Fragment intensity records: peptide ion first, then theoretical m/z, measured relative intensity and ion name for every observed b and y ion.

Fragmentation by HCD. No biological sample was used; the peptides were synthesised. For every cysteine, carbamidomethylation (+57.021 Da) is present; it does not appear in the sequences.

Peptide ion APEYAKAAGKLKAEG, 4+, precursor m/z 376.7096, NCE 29
169.097 5 b2
205.082 3 y2
259.153 3 y5++
276.119 3 y3
298.140 2 b3
323.200 3 y6++
330.671 6 b6++
351.711 6 y7++
366.190 5 b7++
387.229 12 y8++
402.900 4 y12+++
404.214 17 y4
410.240 6 b12+++
422.748 15 y9++
445.914 2 y13+++
461.203 10 b4
478.265 100 y14+++
486.795 17 y10++
494.267 3 b10++
517.298 18 y5
522.314 16 y11++
603.846 37 y12++
614.856 2 b12++
645.393 3 y6
668.367 28 y13++
702.414 13 y7
773.452 10 y8
844.489 14 y9
972.584 3 y10
1043.621 2 y11

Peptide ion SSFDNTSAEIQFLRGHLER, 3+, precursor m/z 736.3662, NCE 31
175.071 9 b2
175.119 21 y1
304.162 3 y2
437.167 4 b4
514.293 3 y8++
578.323 7 y9++
611.326 6 y5
634.865 19 y10++
699.386 18 y11++
734.905 36 y12++
778.421 100 y13++
828.944 53 y14++
885.966 55 y15++
943.479 74 y16++
1017.014 24 y17++

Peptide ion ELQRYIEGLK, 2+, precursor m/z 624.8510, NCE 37
147.113 100 y1
243.134 6 b2
260.197 19 y2
317.218 44 y3
345.682 3 b5++
371.193 3 b3
402.224 1 b6++
439.758 1 y7++
446.261 16 y4
466.745 1 b7++
503.788 4 y8++
527.294 22 b4
559.345 5 y5
560.330 10 y9++
690.357 23 b5
722.408 6 y6
803.441 19 b6
878.509 6 y7
932.484 39 b7
989.505 88 b8
1006.568 9 y8
1102.589 19 b9

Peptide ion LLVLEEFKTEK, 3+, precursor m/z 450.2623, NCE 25
147.113 3 y1
227.175 22 b2
276.155 1 y2
326.244 3 b3
326.687 2 y5++
377.203 2 y3
391.208 1 y6++
455.729 7 y7++
505.298 2 y4
512.271 36 y8++
561.806 100 y9++
601.837 1 b10++
618.348 31 y10++
652.366 5 y5
781.409 10 y6
910.452 23 y7
1023.536 9 y8
1122.604 1 y9

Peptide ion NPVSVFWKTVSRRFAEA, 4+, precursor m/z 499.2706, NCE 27
212.103 6 b2
311.171 6 b3
375.206 7 y6++
388.888 7 y10+++
450.914 10 y11+++
499.937 100 y12+++
518.780 28 y9++
532.960 48 y13+++
561.970 65 y14+++
582.828 26 y10++
594.993 55 y15+++
627.344 48 y16+++
675.867 22 y11++
749.402 27 y12++
749.405 27 y6
798.936 10 y13++
842.452 37 y14++